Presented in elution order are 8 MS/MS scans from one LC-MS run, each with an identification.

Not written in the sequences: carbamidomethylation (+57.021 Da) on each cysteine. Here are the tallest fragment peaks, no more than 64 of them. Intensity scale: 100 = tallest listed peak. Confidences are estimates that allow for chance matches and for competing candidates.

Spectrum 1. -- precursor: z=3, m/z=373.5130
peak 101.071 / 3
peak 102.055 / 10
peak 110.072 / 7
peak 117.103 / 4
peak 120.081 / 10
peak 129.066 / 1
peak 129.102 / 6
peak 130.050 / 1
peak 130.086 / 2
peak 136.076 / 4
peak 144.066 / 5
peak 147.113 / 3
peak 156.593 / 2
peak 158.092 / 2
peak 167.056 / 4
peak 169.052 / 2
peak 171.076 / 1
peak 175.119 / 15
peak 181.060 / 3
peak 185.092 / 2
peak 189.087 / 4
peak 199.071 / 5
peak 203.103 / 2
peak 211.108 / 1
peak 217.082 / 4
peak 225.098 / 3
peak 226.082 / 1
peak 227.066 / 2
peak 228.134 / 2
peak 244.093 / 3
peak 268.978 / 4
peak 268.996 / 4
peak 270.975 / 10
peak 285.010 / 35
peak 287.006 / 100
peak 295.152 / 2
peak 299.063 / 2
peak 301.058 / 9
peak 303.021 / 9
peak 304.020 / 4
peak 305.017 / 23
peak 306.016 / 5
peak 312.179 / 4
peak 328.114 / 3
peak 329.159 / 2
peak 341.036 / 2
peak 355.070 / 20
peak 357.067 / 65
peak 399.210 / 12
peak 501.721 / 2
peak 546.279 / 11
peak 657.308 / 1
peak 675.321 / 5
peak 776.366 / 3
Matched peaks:
175.119: y1
312.179: y2
156.593: y2^2
399.210: y3
546.279: y4
675.321: y5
776.366: y6
228.134: b2
158.092: y1-NH3
295.152: y2-NH3
657.308: y5-H2O
329.159: y5-H2O^2
501.721: y8-NH3^2
211.108: b2-NH3
101.071: immonium Q
102.055: immonium E
110.072: immonium H
120.081: immonium F
Interpretation: VQDTEFSHR - very high
Bond coverage: 7 of 8
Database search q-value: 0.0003
Source protein: Apolipoprotein B (APOB, A0A3Q2HRX3)
Precursor neutral mass: 1117.517 Da

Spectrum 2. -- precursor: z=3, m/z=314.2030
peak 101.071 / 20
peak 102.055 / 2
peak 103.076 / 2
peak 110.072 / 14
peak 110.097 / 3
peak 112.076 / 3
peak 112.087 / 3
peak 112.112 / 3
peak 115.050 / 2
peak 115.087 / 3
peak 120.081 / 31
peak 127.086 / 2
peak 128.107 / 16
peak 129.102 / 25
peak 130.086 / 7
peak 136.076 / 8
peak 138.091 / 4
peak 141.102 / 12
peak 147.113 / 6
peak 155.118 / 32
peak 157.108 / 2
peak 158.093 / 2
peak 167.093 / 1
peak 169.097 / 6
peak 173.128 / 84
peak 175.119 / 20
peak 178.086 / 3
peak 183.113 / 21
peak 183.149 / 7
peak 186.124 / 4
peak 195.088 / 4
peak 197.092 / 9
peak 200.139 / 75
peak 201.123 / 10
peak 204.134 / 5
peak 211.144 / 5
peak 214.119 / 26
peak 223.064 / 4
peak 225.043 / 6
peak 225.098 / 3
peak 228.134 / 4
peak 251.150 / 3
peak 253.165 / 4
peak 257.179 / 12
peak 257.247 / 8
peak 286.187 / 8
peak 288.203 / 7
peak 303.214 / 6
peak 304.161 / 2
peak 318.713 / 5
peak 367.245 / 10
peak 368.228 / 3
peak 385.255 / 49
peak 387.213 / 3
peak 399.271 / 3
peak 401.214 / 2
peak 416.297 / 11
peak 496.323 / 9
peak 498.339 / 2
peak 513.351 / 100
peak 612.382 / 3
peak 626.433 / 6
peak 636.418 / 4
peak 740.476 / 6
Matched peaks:
147.113: y1
303.214: y2
416.297: y3
513.351: y4
257.179: y4^2
626.433: y5
740.476: y6
201.123: b2
129.102: y1-H2O
130.086: y1-NH3
286.187: y2-NH3
399.271: y3-NH3
200.139: y3-NH3^2
496.323: y4-NH3
183.113: b2-H2O
173.128: a2
183.149: int IP-CO
186.124: int VN-CO
211.144: int IP
214.119: int VN
228.134: int NI
367.245: int PLR
112.087: immonium R-NH3
Interpretation: TVNIPLRK - very high
Bond coverage: 6 of 7
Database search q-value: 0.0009
Source protein: Adiponectin A (C1QB, F7BUV8)
Precursor neutral mass: 939.587 Da

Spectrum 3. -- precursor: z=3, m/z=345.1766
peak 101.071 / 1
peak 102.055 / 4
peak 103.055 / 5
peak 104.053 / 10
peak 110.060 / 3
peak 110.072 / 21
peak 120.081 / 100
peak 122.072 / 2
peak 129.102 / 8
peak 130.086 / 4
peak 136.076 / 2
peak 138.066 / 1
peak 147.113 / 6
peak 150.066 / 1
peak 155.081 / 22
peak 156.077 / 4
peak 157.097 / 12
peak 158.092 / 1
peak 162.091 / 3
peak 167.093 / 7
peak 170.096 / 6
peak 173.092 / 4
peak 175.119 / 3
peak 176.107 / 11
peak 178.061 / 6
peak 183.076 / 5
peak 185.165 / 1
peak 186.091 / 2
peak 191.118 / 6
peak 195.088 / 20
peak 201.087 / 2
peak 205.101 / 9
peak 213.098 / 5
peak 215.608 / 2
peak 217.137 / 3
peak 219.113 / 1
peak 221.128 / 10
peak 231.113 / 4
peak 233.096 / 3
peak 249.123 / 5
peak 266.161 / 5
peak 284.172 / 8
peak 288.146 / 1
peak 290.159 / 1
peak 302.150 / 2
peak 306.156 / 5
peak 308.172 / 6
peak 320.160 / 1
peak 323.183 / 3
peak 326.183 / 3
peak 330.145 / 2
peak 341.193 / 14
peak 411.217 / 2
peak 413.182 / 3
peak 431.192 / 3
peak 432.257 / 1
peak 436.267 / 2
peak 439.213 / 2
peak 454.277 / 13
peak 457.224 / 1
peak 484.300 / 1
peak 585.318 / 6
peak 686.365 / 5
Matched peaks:
147.113: y1
284.172: y2
341.193: y3
454.277: y4
585.318: y5
686.365: y6
201.087: b2
129.102: y1-H2O
130.086: y1-NH3
266.161: y2-H2O
323.183: y3-H2O
436.267: y4-H2O
183.076: b2-H2O
330.145: b3-H2O
431.192: b4-H2O
102.055: a1
173.092: a2
320.160: a3
167.093: int GH-CO
191.118: int AF-CO
195.088: int GH
205.101: int TM-CO
219.113: int AF
221.128: int FT-CO
231.113: int FT-H2O
233.096: int TM
249.123: int FT
308.172: int IGH
439.213: int MIGH
104.053: immonium M
110.072: immonium H
120.081: immonium F
Interpretation: EAFTMIGHK - very high
Bond coverage: 7 of 8
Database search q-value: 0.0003
Source protein: Complement factor H (CFH, F7E3H8)
Precursor neutral mass: 1032.508 Da

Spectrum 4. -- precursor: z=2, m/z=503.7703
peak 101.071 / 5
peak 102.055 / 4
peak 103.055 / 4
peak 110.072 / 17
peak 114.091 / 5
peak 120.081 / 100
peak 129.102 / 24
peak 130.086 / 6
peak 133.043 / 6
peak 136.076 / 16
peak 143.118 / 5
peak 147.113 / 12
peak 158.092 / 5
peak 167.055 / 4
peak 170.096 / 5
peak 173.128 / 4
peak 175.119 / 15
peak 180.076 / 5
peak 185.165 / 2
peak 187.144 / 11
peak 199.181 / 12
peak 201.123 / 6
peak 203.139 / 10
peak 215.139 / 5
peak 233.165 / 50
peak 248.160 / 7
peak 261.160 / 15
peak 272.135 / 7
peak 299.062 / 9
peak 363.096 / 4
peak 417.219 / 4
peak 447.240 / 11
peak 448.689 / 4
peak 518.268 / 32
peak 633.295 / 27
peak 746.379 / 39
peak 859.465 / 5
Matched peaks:
175.119: y1
417.219: y3
518.268: y4
633.295: y5
746.379: y6
859.465: y7
261.160: b2
158.092: y1-NH3
272.135: y2-NH3
233.165: a2
101.071: immonium Q
120.081: immonium F
Interpretation: FLIDTQNR - very high
Bond coverage: 6 of 7
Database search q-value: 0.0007
Source protein: CD109 antigen (CD109, A0A3Q2H3X2)
Precursor neutral mass: 1005.526 Da

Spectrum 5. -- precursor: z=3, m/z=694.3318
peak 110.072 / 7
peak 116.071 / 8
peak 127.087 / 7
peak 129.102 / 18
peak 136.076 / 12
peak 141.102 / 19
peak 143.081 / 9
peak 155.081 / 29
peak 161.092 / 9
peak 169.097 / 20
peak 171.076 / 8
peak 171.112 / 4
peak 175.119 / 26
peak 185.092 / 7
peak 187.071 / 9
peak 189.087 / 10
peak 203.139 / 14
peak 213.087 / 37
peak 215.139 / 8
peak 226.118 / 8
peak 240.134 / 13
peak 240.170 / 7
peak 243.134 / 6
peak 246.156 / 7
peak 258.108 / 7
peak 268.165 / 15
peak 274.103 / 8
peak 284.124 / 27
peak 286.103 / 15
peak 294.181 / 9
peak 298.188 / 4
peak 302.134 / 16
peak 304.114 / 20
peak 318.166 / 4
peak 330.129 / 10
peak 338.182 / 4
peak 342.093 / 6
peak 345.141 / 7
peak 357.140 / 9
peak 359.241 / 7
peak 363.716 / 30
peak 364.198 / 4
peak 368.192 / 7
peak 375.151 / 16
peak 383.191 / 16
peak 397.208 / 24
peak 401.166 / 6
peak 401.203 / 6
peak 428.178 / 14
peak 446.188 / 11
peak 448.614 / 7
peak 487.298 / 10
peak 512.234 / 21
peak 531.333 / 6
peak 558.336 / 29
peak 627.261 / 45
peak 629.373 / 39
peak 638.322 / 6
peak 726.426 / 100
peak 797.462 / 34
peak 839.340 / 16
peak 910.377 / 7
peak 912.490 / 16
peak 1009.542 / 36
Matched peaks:
175.119: y1
246.156: y2
359.241: y3
487.298: y4
558.336: y5
629.373: y6
726.426: y7
363.716: y7^2
797.462: y8
912.490: y9
1009.542: y10
189.087: b2
304.114: b3
375.151: b4
446.188: b5
171.076: b2-H2O
286.103: b3-H2O
357.140: b4-H2O
428.178: b5-H2O
161.092: a2
127.087: int PG-CO
141.102: int AP-CO
143.081: int AA
155.081: int PG
169.097: int AP
171.112: int GL
185.092: int DP-CO
187.071: int DA
213.087: int DP
215.139: int LE-CO
226.118: int APG
240.134: int AAP
243.134: int LE
258.108: int DAA
268.165: int PGL
274.103: int SDA
284.124: int PDA
345.141: int SDAA
368.192: int PAAQ
397.208: int PGLE
512.234: int PGLED
627.261: int PGLEDD
Interpretation: TSDAAPGLEDDPDAPAAQLAR - very high
Bond coverage: 14 of 20
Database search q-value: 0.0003
Source protein: Proprotein convertase subtilisin/kexin type 1 inhibitor (PCSK1N, A0A3Q2HJY4)
Precursor neutral mass: 2079.974 Da

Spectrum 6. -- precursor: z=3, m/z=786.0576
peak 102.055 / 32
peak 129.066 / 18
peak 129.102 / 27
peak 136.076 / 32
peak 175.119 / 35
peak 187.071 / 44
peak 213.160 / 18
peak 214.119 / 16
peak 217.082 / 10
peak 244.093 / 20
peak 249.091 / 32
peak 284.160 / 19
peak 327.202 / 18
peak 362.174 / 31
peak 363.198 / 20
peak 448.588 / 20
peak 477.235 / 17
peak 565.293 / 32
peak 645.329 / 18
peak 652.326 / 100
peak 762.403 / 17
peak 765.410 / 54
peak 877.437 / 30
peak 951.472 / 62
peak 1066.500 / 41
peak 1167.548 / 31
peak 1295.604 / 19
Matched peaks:
175.119: y1
363.198: y3
565.293: y5
652.326: y6
765.410: y7
951.472: y9
1066.500: y10
1167.548: y11
1295.604: y13
249.091: b2
362.174: b3
762.403: b7
645.329: b6-H2O
129.066: int GA
187.071: int GE
213.160: int LV
217.082: int TD
244.093: int GEG
102.055: immonium E
Interpretation: M[Oxidation]TISTLVLGEGATDGEISTTSTR - very high
Bond coverage: 12 of 22
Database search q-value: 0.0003
Source protein: Protein AMBP (AMBP, A0A5F5PEG5)
Precursor neutral mass: 2355.151 Da

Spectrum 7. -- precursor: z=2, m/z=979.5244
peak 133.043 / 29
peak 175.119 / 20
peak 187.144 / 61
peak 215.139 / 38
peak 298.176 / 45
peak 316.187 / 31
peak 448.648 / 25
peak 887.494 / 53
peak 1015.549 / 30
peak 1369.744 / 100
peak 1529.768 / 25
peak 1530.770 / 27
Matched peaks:
175.119: y1
887.494: y8
1015.549: y9
1369.744: y13
1529.768: y14
215.139: b2
316.187: b3
298.176: b3-H2O
187.144: a2
133.043: immonium C(cam)
1530.770: y14 13C
Interpretation: TLTICPGSIQPLSSQSLR - high
Bond coverage: 7 of 17
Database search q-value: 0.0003
Source protein: Chondroitin sulfate proteoglycan 4 (CSPG4, F6T201)
Precursor neutral mass: 1957.034 Da

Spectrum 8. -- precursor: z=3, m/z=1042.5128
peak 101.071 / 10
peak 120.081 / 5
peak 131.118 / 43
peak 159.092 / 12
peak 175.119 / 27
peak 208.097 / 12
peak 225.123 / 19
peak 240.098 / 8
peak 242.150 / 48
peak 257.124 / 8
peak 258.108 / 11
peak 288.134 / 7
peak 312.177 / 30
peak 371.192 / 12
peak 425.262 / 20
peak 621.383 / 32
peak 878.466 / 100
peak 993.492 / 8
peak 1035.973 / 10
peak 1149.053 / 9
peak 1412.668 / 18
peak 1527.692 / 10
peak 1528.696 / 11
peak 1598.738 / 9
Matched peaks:
175.119: y1
312.177: y2
425.262: y3
621.383: y5
878.466: y7
993.492: y8
1412.668: y12
1527.692: y13
1598.738: y14
242.150: b2
371.192: b3
225.123: b2-NH3
240.098: int QE-H2O
257.124: int QQ
258.108: int QE
288.134: int TW
101.071: immonium Q
120.081: immonium F
159.092: immonium W
1528.696: y13 13C
Interpretation: LQETATWLLSQQQADGSFQDPCPVIHR - high
Bond coverage: 11 of 26
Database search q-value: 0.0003
Source protein: C4a anaphylatoxin (LOC100059239, A0A9L0R7H5)
Precursor neutral mass: 3124.517 Da

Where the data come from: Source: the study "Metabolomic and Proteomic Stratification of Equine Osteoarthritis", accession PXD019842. The analysed material came from Equus caballus. Conditions of this sample: material: synovial fluid; extract: ProteoMiner depleted. For digestion, trypsin was used. Instrument: Q Exactive.